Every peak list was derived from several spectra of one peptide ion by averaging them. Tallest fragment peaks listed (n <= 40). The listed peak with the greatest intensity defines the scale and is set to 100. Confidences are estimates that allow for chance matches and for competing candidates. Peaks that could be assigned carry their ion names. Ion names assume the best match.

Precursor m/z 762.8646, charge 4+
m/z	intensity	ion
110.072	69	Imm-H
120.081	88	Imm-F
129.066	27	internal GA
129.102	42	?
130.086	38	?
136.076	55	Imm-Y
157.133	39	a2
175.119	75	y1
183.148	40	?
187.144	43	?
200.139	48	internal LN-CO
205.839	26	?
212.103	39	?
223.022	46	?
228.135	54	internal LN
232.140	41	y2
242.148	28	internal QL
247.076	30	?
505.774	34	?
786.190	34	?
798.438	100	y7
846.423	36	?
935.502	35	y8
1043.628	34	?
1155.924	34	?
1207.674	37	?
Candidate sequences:
#1 ALNEGATITDEASALEYC(+57.02)GFHPQLVEGR (0.60)

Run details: Species: Escherichia coli. Acquired with HCD fragmentation.